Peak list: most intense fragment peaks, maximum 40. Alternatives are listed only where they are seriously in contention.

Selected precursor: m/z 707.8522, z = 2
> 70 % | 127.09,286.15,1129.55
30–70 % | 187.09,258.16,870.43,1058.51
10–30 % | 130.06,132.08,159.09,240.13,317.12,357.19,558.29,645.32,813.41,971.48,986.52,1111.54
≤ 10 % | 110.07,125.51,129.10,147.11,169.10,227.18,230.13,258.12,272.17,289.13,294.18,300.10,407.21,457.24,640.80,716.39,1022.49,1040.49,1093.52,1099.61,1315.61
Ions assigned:
147.11: y1 +K
294.18: y2 +F
457.24: y3 +Y
558.29: y4 +T
645.32: y5 +S
813.41: y7 +PA
407.21: y7^2+
870.43: y8 +G
971.48: y9 +T
1058.51: y10 +S
1129.55: y11 +A
286.15: b2 +VW
357.19: b3 +A
129.10: y1-H2O
1111.54: y11-H2O
258.16: a2
169.10: int. PA
230.13: int. WA-CO
258.12: int. WA
159.09: imm W
Candidates, best first: {"VWASTGPASTYFK": "99%"}
Modifications: none
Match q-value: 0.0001

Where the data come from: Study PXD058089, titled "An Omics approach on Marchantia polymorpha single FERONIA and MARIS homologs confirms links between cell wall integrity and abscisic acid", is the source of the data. Sampled organism(s): Marchantia polymorpha. The protein sample was treated with trypsin for digestion. Instrument: Q Exactive Plus (fragmentation by HCD).